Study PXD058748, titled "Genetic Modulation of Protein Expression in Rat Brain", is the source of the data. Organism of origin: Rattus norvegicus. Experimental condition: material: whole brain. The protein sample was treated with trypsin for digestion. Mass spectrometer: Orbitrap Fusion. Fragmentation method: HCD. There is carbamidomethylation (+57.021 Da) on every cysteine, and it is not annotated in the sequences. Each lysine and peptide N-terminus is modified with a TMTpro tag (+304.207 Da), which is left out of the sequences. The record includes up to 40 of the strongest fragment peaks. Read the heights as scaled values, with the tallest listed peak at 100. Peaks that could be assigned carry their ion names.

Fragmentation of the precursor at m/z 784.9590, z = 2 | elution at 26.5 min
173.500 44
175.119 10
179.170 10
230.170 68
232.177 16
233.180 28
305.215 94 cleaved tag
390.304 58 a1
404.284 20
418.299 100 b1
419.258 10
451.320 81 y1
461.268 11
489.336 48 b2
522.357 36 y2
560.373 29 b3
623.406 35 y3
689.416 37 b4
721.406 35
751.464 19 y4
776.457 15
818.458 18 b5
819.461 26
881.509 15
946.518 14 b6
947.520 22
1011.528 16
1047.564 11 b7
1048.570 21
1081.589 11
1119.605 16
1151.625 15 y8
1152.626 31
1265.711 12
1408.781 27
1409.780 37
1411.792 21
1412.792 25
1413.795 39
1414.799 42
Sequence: IAAEEQTAK
Certainty: 0.99
Could also be: -
Modified residues: only the fixed ones
Explained intensity: 49%
Bonds covered: 8 of 8
Taxon: Rattus norvegicus
Precursor neutral mass: 1567.903 Da
Order taken from the database: none